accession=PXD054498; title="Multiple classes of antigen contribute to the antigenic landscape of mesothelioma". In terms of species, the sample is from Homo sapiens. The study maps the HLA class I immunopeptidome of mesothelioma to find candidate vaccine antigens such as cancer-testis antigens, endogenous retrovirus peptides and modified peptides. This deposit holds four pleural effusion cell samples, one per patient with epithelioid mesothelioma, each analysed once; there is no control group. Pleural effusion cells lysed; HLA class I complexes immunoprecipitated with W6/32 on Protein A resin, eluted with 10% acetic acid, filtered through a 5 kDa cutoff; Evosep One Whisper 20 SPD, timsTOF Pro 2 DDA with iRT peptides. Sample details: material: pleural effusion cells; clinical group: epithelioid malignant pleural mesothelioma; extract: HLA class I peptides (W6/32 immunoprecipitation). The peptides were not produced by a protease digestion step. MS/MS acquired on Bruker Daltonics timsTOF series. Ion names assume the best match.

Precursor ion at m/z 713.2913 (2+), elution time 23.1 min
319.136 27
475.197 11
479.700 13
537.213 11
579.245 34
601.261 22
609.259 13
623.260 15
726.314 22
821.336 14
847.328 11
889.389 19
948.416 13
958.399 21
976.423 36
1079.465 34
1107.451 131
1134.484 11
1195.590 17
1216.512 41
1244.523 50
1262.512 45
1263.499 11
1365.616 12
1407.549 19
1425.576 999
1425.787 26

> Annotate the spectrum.
* 319.136 = y2
* 537.213 = y4
* 847.328 = y6
* 579.245 = b5
* 726.314 = b6
* 889.389 = b7
* 976.423 = b8
* 1107.451 = b9
* 1244.523 = b10
* 958.399 = b8-H2O
* 479.700 = b8-H2O^2
* 948.416 = a8
* 1079.465 = a9
* 1216.512 = a10
* 1425.576 = parent

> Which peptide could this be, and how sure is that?
RYGSDFYSMHY (confident)

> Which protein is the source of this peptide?
Archaemetzincin-2 (AMZ2, Q86W34), residues 204 to 214.